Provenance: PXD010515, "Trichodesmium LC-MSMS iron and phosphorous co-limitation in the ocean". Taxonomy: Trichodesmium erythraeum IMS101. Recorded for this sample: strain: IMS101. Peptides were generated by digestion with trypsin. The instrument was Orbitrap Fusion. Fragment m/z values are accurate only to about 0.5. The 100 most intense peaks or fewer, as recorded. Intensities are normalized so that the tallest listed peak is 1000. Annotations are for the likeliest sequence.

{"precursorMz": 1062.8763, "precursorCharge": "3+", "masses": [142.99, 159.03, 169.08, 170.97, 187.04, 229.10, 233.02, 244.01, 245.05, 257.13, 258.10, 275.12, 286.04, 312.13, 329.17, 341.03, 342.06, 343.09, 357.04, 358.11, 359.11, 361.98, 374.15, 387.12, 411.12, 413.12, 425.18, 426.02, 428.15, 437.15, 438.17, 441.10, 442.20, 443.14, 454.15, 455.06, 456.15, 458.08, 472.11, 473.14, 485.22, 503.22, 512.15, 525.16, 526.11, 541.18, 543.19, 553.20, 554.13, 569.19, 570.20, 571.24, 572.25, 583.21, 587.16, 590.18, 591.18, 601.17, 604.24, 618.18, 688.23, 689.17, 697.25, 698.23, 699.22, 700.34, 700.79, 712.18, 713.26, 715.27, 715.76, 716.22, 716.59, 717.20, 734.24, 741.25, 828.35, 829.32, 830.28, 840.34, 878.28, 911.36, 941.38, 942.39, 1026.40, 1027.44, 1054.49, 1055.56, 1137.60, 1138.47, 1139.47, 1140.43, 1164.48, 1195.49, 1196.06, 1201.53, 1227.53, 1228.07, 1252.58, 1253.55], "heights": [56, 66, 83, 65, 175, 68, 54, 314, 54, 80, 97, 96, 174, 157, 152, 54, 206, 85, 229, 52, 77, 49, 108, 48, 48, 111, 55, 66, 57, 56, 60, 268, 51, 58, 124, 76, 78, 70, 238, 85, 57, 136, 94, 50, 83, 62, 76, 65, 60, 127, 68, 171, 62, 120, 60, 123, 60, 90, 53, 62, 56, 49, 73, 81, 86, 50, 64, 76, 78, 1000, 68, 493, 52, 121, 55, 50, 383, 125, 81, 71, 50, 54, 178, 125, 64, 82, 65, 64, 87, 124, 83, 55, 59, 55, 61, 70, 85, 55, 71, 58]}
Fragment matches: 159.03: a(2) | 187.04: b(2) | 244.01: b(3) | 257.13: y(2)-18 | 258.10: y(2)-17 | 275.12: y(2) | 286.04: b(6)^2 | 357.04: b(4) | 374.15: y(3) | 454.15: b(5)-18 | 472.11: b(5) | 473.14: b(5)+i | 485.22: y(4)-18 | 503.22: y(4) | 553.20: b(6)-18 | 571.24: b(6) | 572.25: b(6)+i | 601.17: y(5)-17 or y(10)^2 | 618.18: y(5) | 697.25: y(6)-18 | 698.23: y(6)-17 | 715.27: y(6) | 734.24: b(7) | 828.35: y(7) | 829.32: y(7)+i | 941.38: y(8) | 942.39: y(8)+i | 1027.44: b(10)-18 | 1054.49: y(9) | 1201.53: y(10)
Rank 1: DAGLDVYPVDEAAEKADLIM[Oxidation]ILLPDEVQK
Chance of being right: 99%
PTMs: oxidation on M20 | Monoisotopic mass: 3185.6054 Da | Share of listed intensity explained: 45% | Bonds covered: 15 of 28 | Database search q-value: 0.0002 | Protein: Ketol-acid reductoisomerase (NADP(+)) (ilvC, Q10WP7) | Protein positions: 59-87 | Protein's organism: Trichodesmium erythraeum | Measured neutral mass: 3185.607 Da | Order taken from the database: D1-A2, P8-I19, Q28-K29